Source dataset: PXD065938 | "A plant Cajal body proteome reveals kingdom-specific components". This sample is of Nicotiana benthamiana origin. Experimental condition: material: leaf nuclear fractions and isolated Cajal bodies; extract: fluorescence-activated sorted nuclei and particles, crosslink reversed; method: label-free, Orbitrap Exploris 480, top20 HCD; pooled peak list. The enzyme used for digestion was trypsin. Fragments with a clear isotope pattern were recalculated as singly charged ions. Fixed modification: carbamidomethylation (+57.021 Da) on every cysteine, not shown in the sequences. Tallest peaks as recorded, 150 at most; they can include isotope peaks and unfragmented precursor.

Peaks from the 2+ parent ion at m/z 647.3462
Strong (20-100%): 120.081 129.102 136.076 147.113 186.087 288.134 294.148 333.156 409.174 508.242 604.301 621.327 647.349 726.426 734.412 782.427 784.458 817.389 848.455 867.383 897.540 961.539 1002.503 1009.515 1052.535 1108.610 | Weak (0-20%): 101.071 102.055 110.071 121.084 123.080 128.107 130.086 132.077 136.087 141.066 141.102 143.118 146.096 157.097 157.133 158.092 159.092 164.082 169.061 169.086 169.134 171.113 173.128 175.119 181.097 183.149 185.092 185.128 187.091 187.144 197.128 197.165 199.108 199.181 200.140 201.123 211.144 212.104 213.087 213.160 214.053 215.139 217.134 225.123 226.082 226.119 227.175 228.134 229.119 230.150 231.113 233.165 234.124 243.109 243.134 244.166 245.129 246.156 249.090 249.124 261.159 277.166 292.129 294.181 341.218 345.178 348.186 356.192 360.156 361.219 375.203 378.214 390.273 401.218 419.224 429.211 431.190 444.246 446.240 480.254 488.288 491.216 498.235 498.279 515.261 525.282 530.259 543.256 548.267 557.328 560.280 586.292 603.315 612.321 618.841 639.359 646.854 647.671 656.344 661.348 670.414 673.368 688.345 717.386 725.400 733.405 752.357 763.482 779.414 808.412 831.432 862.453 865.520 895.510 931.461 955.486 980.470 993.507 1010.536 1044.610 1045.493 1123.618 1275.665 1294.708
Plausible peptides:
- ANFLNILVDM(ox)K (confidence 0.99)
Modified residues: oxidation on M10; Calculated mass: 1292.6799 Da; Error: -1.6 ppm; Cleavages seen: 9 of 10; Neutral mass: 1292.678 Da; Residues whose order the peaks leave open: A1-N2
Ion assignments: b2 = 186.087; imm F = 120.081; y7 = 848.455; b3 = 333.156; y5 = 621.327; y8 = 961.539; y2 = 294.148; precursor^2+ = 647.349; y4 = 508.242; y7-CH4SO = 784.458; y3 = 409.174; y1-H2O = 129.102; y6 = 734.412; y1 = 147.113; y8-CH4SO = 897.540; y5-NH3 = 604.301; y9 = 1108.610; b2-NH3 = 169.061; y5-CH4SO = 557.328; NFL internal = 375.203; FL-CO internal = 233.165; LN internal = 228.134; y4-NH3 = 491.216; FL internal = 261.159; y3-CH4SO = 345.178; LNI internal = 341.218; y6-CH4SO = 670.414; y1-NH3 = 130.086; b5-NH3 = 543.256; a2 = 158.092; y9-CH4SO = 1044.610; y7-NH3 = 831.432; y4-CH4SO = 444.246; y6-NH3 = 717.386; b4 = 446.240; b6-NH3 = 656.344; LN-CO internal = 200.140; b6 = 673.368; y2-CH4SO = 230.150; imm F isotope = 121.084; IL-CO internal = 199.181; FLNI internal = 488.288; b4-NH3 = 429.211; IL internal = 227.175; y5-H2O = 603.315; b2 isotope = 187.091; LV internal = 213.160; b5 = 560.280